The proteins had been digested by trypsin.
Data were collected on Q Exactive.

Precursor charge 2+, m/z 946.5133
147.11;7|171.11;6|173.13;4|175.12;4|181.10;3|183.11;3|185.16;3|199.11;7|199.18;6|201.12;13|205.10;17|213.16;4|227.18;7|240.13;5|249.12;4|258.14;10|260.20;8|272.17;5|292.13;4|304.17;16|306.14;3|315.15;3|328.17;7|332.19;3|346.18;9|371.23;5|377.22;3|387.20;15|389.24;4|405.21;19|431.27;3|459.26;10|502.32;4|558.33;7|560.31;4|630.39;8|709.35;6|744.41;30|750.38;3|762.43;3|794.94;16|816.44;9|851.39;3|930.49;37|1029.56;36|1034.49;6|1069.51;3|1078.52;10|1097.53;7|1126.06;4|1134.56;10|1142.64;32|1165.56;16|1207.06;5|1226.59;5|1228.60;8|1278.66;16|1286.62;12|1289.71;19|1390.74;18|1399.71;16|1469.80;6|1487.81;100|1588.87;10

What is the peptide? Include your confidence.
#1 FGVTPTFLVNADQLEIK	secure

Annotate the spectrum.
1487.81 y13 | 930.49 y8 | 1029.56 y9 | 1142.64 y10 | 744.41 y13^2 | 405.21 b4 | 1289.71 y11 | 1390.74 y12 | 205.10 b2 | 794.94 y14^2 | 304.17 b3 | 387.20 b4-H2O | 201.12 VT internal | 459.26 PTFL internal | 258.14 GVT internal | 1588.87 y14 | 346.18 PTF internal | 816.44 y7 | 260.20 y2 | 630.39 y5 | 328.17 PTF-H2O internal | 558.33 PTFLV internal | 147.11 y1 | 199.11 TP internal | 171.11 TP-CO internal | 1469.80 y13-H2O | 371.23 y3-H2O | 240.13 GVT-H2O internal | 389.24 y3 | 213.16 LV internal | 502.32 y4 | 173.13 VT-CO internal | 249.12 TF internal | 181.10 TP-H2O internal | 183.11 VT-H2O internal | 185.16 LV-CO internal | 377.22 a4 | 750.38 b7

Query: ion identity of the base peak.
The peak at m/z 1487.81 comes from y13, that is, the last 13 residues (PTFLVNADQLEIK), charge 1+.

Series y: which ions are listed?
y1, y2, y3, y4, y5, y7, y8, y9, y10, y11, y12, y13 and y14.

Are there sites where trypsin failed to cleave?
There are none.